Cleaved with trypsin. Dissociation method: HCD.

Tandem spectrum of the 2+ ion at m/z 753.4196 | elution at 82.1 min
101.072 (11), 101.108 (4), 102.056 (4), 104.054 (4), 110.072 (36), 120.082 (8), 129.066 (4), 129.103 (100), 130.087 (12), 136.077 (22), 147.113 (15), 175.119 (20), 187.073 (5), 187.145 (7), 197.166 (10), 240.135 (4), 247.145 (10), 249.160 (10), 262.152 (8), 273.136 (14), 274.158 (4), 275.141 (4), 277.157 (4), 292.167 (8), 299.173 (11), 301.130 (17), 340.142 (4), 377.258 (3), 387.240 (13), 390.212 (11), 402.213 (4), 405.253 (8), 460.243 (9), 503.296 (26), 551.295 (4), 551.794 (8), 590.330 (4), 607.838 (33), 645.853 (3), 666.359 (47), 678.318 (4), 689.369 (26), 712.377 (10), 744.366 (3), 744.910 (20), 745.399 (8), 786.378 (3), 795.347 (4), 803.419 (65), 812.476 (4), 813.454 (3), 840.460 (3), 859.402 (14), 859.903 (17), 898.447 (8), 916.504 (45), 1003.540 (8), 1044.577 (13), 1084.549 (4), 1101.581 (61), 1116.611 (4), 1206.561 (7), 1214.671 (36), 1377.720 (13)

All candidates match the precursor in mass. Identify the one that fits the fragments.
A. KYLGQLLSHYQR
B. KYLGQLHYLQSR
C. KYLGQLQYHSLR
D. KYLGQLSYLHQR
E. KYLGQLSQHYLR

B (KYLGQLHYLQSR). Matching b and y ions: 15 for A, 17 for B, 15 for C, 15 for D and 15 for E.

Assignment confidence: near certain, 99%
Fragment ions: Imm-Q = 101.072; a1 = 101.108; Imm-H = 110.072; Imm-Y = 136.077; y1 = 175.119; internal YL-CO = 249.160; y2 = 262.152; internal HY-CO = 273.136; b2-H2O = 274.158; b2-NH3 = 275.141; internal YL = 277.157; b2 = 292.167; internal LGQ = 299.173; internal HY = 301.130; a3 = 377.258; b3-H2O = 387.240; y3 = 390.212; y6++ = 402.213; b3 = 405.253; y4 = 503.296; y9++ = 551.295; b5 = 590.330; y10++ = 607.838; y5 = 666.359; y11++ = 689.369; p-NH3++ = 744.910; y6 = 803.419; y7 = 916.504; b8 = 1003.540; y9-NH3 = 1084.549; y9 = 1101.581; y10 = 1214.671